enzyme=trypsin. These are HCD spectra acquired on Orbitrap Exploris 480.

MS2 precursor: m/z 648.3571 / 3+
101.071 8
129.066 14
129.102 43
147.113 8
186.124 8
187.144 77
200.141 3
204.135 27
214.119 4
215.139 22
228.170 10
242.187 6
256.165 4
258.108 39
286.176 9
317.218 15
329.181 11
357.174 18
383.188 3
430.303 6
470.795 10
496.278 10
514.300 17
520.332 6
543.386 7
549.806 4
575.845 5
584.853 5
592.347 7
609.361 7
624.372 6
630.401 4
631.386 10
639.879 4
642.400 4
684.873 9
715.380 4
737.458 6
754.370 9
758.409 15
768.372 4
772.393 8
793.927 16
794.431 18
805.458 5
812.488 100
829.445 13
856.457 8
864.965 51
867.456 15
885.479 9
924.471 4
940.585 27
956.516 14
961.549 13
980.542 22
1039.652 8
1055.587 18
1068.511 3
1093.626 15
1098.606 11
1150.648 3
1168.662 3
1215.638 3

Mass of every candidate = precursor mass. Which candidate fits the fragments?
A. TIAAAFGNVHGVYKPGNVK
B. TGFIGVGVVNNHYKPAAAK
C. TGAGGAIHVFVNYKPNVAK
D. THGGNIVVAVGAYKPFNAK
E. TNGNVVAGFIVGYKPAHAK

TIAAAFGNVHGVYKPGNVK, option A.

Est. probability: 99%
Peak labels: 187.144 [a(2)]; 864.965 [y(17) 2+]; 129.102 [y(1)-H2O]; 215.139 [b(2)]; 794.431 [y(15) 2+ M+1]; 514.300 [y(5)]; 793.927 [y(15) 2+]; 758.409 [y(14) 2+]; 829.445 [y(16) 2+]; 961.549 [y(9)]; 1098.606 [y(10)]; 228.170 [y(2)-H2O]; 286.176 [b(3)]; 684.873 [y(13) 2+]; 147.113 [y(1)]; 856.457 [y(17)-NH3 2+]; 805.458 [y(7)]; 549.806 [y(10) 2+]; 642.400 [y(6)]; 715.380 [b(14) 2+]; 214.119 [internal AAA]; 256.165 [internal IAA]